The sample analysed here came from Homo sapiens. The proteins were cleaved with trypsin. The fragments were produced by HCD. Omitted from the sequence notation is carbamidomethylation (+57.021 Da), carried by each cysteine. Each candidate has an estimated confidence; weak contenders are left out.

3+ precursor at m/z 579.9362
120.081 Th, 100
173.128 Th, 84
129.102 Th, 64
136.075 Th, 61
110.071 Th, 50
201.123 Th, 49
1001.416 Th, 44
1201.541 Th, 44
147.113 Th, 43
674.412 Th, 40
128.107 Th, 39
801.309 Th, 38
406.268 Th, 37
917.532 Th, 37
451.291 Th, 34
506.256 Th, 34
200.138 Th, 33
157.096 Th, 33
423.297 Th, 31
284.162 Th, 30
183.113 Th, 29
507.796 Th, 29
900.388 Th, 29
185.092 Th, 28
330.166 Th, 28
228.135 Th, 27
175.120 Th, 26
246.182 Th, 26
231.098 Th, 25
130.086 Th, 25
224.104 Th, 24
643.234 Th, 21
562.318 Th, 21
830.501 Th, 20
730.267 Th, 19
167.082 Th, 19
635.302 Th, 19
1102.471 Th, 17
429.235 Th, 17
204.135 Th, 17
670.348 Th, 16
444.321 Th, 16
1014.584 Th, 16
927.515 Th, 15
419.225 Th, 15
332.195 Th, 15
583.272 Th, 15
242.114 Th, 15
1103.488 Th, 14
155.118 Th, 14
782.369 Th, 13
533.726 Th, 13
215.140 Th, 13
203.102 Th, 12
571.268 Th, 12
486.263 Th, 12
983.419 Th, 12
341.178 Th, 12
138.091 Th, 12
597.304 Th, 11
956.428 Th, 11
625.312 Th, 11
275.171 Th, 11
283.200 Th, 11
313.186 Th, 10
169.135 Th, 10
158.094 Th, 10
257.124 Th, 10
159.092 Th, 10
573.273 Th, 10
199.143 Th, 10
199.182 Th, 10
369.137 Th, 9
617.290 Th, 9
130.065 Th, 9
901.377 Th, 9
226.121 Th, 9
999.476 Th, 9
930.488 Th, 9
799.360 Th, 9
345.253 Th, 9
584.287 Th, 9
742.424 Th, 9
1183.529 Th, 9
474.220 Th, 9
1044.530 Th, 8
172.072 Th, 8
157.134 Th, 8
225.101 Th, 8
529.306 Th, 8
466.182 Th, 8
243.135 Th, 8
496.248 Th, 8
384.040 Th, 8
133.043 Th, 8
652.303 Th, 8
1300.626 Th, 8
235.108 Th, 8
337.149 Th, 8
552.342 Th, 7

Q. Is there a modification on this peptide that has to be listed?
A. No, nothing to report.

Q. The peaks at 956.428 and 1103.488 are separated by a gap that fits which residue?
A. The gap equals 147.060 and corresponds to phenylalanine (F), which has a residue mass of 147.068.

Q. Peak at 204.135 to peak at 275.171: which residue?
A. gap=71.036; residue=alanine (A); residue mass=71.037

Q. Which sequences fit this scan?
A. NLLEGGQEDFESSGAGK [very strong]

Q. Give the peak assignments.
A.
- 120.081: F immonium
- 129.102: y1-H2O
- 130.086: y1-NH3
- 138.091: y3^2+
- 147.113: y1
- 200.138: a2
- 204.135: y2
- 228.135: b2
- 275.171: y3
- 332.195: y4
- 419.225: y5
- 506.256: y6
- 617.290: y7-H2O
- 635.302: y7
- 782.369: y8
- 956.428: b9
- 1103.488: b10

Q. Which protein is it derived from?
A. Keratin, type I cytoskeletal 9 (KRT9, P35527), residues 456 to 472.

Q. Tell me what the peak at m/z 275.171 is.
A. The ion observed at m/z 275.171 is y3. It represents the last 3 residues (AGK), charge 1+.